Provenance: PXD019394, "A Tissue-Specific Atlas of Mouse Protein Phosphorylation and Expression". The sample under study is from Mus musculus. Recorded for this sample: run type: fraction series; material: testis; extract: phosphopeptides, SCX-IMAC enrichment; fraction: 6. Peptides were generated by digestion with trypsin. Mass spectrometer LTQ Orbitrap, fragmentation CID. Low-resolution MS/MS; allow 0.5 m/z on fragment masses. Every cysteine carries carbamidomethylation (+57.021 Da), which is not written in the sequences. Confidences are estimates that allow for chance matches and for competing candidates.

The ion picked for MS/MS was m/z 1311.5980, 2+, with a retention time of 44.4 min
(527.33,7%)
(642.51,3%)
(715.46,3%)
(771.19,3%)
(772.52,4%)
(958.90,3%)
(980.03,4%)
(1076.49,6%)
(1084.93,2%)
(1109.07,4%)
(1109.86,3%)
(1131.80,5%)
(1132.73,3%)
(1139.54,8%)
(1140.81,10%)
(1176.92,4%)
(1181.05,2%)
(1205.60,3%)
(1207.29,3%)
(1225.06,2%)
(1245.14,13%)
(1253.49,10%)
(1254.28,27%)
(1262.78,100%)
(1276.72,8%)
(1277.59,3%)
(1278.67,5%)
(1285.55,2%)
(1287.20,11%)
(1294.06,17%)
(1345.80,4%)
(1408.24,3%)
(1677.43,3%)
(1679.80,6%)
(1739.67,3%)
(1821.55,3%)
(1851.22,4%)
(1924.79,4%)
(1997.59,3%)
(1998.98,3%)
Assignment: DEVQNEGTAAESDS[+79.9663]PLKEDGLLPK
Estimated confidence: 85%
Alternatives: DEVQNEGTAAES[+79.9663]DSPLKEDGLLPK (5%)
Positional isomers that this scan does not fully resolve.
Mods: phosphorylation on S14 | Calculated mass: 2621.1746 Da | Precursor mass error: +2.6 ppm | Bonds covered: 7 of 23 | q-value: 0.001 | Protein match: Cell cycle and apoptosis regulator protein 2 (Ccar2, Q8VDP4) | Position in protein: 599-622 | Protein's organism: Mus musculus | Neutral mass: 2621.181 Da
Peaks accounted for, assuming the first:
527.33: y5
642.51: y6
1276.72: y11
1851.22: y17
1076.49: y20 2+
1254.28: y23 2+
715.46: b6
772.52: b7
1294.06: y12-H3PO4
1245.14: y23-H2O 2+
1084.93: b21-H3PO4 2+
1262.78: prec-H3PO4 2+
1277.59: y11 iso1